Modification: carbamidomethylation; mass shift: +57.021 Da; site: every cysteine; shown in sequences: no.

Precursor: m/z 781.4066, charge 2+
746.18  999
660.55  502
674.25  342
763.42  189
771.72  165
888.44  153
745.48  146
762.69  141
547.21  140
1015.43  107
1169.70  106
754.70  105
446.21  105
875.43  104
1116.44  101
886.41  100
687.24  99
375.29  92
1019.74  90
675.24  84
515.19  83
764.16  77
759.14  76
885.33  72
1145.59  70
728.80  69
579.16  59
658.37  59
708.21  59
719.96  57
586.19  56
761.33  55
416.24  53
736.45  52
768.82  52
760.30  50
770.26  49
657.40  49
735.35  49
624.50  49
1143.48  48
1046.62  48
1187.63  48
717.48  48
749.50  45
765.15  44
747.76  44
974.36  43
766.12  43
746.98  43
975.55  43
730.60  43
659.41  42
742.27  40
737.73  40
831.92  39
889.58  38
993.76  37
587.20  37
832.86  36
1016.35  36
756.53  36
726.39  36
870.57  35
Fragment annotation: no ion series assigned
Call: no peptide assigned
Neutral mass: 1560.799 Da

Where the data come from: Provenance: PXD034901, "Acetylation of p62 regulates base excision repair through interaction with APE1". The sample under study is from Homo sapiens. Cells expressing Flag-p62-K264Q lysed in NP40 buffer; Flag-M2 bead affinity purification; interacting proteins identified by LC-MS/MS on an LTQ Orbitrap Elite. Sample conditions: material: cells; genotype: Flag-p62 K264Q (acetylation-mimic) expression; treatment: pull-down bait Flag-p62-K264Q; extract: Flag-M2 affinity purification. Proteolysis was carried out with trypsin. For these measurements the instrument was LTQ Orbitrap Elite and fragmentation was done by CID. Low-resolution MS/MS; allow 0.5 m/z on fragment masses.